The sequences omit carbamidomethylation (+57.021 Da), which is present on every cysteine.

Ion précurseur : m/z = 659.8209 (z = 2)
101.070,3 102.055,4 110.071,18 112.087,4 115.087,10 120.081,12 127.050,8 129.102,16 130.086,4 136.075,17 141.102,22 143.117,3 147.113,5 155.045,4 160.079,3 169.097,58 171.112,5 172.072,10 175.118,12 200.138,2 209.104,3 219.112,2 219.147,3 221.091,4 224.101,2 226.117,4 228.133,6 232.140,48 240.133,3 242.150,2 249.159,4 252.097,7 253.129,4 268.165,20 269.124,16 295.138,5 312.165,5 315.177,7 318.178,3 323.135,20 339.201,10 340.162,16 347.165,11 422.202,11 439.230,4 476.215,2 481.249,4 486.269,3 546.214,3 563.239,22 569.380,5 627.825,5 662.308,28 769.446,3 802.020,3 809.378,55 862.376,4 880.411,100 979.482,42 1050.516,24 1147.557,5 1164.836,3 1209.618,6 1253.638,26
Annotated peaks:
102.055,imm. E
112.087,imm. R-17
120.081,imm. F
141.102,int(PA-28)
143.117,int(AV-28)
155.045,b2-17
169.097,int(PA)
171.112,int(AV)
172.072,b2
175.118,y1
219.112,int(AF)
232.140,y2
242.150,int(AVA)
252.097,b3-17
268.165,int(PAV)
269.124,b3
312.165,a4
318.178,int(VAF)
323.135,b4-17
339.201,int(PAVA)
340.162,b4
347.165,y3
422.202,b5-17
439.230,b5
476.215,y4
486.269,int(PAVAF)
546.214,y5-17
563.239,y5
662.308,y6
809.378,y7
880.411,y8
979.482,y9
1050.516,y10
1147.557,y11
Best hit: GNPAVAFVSEDGR (confident)
Mods: none; Elemental formula: C56H87N17O20; Calculated monoisotopic mass: 1317.6313 Da; Precursor error: -3.1 ppm; Explained intensity: 76%; Bonds covered: 11 of 12; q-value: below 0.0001; From protein: Uncharacterized protein (HMPREF9195_00382, A0AA87TFM0); Observed mass: 1317.627 Da

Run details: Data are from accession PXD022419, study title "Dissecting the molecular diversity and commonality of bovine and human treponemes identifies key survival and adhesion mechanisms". Sample conditions: material: cell pellet. Protease used: trypsin. Data acquired on Q Exactive.